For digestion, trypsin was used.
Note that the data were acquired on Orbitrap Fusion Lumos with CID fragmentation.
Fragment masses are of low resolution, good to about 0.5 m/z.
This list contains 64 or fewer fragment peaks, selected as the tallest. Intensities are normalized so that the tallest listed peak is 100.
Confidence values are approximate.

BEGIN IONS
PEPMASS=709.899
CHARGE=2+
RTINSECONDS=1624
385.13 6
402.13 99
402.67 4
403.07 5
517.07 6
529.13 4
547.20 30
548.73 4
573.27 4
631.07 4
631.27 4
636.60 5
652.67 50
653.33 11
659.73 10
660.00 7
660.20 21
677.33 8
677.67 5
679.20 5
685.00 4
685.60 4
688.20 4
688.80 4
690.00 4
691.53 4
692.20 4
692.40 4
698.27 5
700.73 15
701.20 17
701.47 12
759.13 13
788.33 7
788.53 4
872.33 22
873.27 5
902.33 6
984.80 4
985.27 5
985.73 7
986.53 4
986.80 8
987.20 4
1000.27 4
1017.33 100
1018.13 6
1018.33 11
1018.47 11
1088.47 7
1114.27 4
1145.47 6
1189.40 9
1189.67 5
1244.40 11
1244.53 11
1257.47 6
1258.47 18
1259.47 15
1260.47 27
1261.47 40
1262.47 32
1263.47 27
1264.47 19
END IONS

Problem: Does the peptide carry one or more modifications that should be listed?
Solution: Yes: a TMTpro tag on the N-terminus and glutarylation on K1.

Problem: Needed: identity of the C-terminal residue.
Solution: Arginine [R].

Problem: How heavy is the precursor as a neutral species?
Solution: 1417.783 Da, found by subtracting 1.00728 from the m/z and multiplying the difference by 2.

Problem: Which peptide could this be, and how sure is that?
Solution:
1. (tmtpro)-K(glut)IQNDAGVR: 90%

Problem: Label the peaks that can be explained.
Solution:
402.13	y4+
517.07	y5+
631.27	y6+
759.13	y7+
872.33	y8+
547.20	b1+
660.20	b2+
788.33	b3+
902.33	b4+
1017.33	b5+
1088.47	b6+
1145.47	b7+
1244.40	b8+
385.13	y4-NH3+
1000.27	b5-NH3+
700.73	precursor-H2O++
873.27	y8+ 13C